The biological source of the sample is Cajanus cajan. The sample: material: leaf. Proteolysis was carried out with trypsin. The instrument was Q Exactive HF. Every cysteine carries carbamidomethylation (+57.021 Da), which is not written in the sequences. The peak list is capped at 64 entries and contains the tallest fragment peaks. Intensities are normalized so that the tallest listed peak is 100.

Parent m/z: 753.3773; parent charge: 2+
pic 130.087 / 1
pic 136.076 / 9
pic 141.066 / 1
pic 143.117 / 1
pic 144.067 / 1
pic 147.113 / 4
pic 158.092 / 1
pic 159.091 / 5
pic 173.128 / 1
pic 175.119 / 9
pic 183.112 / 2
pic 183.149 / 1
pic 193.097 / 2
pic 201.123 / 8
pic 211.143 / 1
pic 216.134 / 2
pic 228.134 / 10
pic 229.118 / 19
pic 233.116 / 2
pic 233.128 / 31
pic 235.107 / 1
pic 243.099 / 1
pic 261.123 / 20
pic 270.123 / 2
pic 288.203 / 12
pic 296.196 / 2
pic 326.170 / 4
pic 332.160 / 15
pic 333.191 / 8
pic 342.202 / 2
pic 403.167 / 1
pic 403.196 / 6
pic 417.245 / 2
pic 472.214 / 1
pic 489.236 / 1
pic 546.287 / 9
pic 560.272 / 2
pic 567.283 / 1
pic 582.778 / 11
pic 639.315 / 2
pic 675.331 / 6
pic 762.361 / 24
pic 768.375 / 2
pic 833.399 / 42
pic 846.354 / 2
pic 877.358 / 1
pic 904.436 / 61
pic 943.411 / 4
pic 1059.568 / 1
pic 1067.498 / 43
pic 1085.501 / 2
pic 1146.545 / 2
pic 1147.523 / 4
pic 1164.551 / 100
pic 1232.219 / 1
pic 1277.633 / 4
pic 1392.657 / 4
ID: IDIPYAASEEELR
Reliability: 0.99
Molecular formula: C66H104N16O24
Monoisotopic mass: 1504.7409 Da
Matched intensity: 88%
Backbone bonds with an ion: 12 of 12
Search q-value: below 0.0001
Residues whose order the peaks leave open: none
Fragment assignments: 136.076 -> imm Y; 158.092 -> y1-NH3; 175.119 -> y1; 183.149 -> internal IP-CO; 201.123 -> a2; 211.143 -> internal IP; 229.118 -> b2; 233.128 -> internal PY-CO; 235.107 -> internal YA; 261.123 -> internal PY; 288.203 -> y2; 326.170 -> internal DIP; 332.160 -> internal PYA; 342.202 -> b3; 403.196 -> internal PYAA; 417.245 -> y3; 489.236 -> internal DIPY; 546.287 -> y4; 582.778 -> y10++; 639.315 -> y11++; 675.331 -> y5; 762.361 -> y6; 833.399 -> y7; 904.436 -> y8; 1067.498 -> y9; 1146.545 -> y10-H2O; 1147.523 -> y10-NH3; 1164.551 -> y10; 1277.633 -> y11; 1392.657 -> y12